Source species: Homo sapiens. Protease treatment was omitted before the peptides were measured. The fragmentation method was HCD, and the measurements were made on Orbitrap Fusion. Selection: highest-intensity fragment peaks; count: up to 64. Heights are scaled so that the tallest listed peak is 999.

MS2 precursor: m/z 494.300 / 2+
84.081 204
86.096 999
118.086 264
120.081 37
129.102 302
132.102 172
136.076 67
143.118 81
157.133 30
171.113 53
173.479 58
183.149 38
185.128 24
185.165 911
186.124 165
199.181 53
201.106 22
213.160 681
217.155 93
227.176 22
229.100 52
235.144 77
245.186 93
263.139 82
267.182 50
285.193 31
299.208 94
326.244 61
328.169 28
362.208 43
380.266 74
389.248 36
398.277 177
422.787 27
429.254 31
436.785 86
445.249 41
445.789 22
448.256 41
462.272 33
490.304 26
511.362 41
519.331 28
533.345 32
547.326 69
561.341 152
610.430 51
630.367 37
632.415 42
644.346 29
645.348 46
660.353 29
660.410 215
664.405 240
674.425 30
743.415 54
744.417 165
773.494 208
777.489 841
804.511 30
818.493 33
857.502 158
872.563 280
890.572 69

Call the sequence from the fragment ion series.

The precursor at m/z 494.300 with charge 2+ has a neutral mass of 986.585 Da.

In the y series, reading runs from the C-terminus and begins at water plus a proton (19.018):
y1 132.102: +113.084 = L/I
y2 245.186: +113.084 = L/I
y? 561.341: +316.155 = an unassigned stretch
y? 674.425: +113.084 = L/I
y? 773.494: +99.069 = V
y? 872.563: +99.069 = V
The whole peptide (MH+) lies 115.03 above the last y ion, matching D

That gives DVVL[316.155]LL; these steps do not settle the rest. Any L could be I.

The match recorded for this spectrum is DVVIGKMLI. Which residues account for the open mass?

316.155 Da is GKM, whose residues add up to 316.157.
The whole peptide comes to 986.583 Da, against 986.585 measured.

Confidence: near certain
Peak labels:
imm L/I: 86.096
y8: 872.563
y7: 773.494
imm K-NH3: 84.081
VIGK internal: 398.277
y1: 132.102
y5: 561.341
IGK internal: 299.208
y2: 245.186
y8²⁺: 436.785
b7: 743.415
y6: 674.425
y2-H2O: 227.176